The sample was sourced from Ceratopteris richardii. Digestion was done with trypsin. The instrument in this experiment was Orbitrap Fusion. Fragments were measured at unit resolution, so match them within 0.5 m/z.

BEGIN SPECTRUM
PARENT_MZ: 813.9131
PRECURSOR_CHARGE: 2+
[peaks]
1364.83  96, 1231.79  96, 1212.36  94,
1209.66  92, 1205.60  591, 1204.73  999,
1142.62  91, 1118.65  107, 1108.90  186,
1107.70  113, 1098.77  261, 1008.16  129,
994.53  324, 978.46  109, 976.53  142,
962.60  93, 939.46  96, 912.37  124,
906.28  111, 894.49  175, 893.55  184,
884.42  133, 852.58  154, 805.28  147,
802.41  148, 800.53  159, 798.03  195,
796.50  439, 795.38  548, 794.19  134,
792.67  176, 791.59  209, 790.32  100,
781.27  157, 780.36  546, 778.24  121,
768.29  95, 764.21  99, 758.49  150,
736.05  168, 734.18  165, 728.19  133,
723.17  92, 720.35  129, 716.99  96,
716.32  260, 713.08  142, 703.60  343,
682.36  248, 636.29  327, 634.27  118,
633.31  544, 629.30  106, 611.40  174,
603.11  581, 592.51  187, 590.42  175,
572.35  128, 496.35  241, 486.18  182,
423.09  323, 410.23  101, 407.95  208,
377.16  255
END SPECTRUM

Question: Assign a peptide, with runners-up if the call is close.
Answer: SDGYPTLLFFPAGNK
Reliability: 99%

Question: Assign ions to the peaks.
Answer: y11 = 1204.73, y11 iso1 = 1205.60, y11^2 or b6-H2O = 603.11, y7 = 780.36, y6 = 633.31, b9 = 994.53, b4 = 423.09, b7-H2O = 716.32, y8 = 893.55, y5 = 486.18, b7 = 734.18, y7 iso1 = 781.27, b9-H2O = 976.53, y13^2 = 713.08, y6 iso1 = 634.27, y10 = 1107.70

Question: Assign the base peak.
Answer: The signal at m/z 1204.73 is annotated y11: the last 11 residues (PTLLFFPAGNK), charge 1+.

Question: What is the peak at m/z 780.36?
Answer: The identity of the m/z 780.36 peak is y7: the last 7 residues (FFPAGNK), charge 1+.

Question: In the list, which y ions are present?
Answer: y5, y6, y7, y8, y10, y11 and y13.

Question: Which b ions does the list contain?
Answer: b4, b7 and b9.